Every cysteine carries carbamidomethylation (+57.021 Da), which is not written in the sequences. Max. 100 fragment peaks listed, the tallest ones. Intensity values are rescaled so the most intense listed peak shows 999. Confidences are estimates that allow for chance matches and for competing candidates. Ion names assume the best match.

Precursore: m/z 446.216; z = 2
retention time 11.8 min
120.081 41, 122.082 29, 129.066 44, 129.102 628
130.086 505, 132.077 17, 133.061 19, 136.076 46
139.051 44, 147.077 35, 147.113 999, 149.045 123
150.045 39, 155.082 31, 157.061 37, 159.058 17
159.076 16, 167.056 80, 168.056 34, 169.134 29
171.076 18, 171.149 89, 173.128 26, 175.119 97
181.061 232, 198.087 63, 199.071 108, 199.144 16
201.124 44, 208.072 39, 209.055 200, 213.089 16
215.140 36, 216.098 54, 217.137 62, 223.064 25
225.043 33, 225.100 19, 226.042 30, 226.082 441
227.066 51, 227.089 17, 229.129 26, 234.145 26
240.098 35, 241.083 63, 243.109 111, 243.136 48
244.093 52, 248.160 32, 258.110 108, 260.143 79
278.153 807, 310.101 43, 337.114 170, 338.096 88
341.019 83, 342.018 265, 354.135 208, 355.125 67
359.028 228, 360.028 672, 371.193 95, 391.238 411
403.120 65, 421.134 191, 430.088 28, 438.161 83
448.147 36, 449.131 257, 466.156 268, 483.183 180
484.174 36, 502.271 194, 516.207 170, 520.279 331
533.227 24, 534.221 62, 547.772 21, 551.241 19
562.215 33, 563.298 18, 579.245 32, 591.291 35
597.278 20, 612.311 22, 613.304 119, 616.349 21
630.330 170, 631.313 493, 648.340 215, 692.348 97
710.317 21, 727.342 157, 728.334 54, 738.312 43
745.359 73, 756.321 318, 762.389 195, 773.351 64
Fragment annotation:
147.113 y1
278.153 y2
391.238 y3
520.279 y4
648.340 y5
762.389 y6
244.093 b2
129.102 y1-H2O
130.086 y1-NH3
260.143 y2-H2O
502.271 y4-H2O
630.330 y5-H2O
631.313 y5-NH3
745.359 y6-NH3
226.082 b2-H2O
227.066 b2-NH3
355.125 b3-NH3
483.183 b4-H2O
216.098 a2
215.140 internal-EL-CO
240.098 internal-QE-H2O
243.109 internal-NQ
243.136 internal-EL
258.110 internal-QE
371.193 internal-QEL
Leading candidate: ENQELMK (99%)
Mods: none
Theoretical neutral mass: 890.4168 Da
Measured neutral mass: 890.417 Da

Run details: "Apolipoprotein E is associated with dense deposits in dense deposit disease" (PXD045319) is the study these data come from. Material from Homo sapiens was analysed. Protease used: trypsin.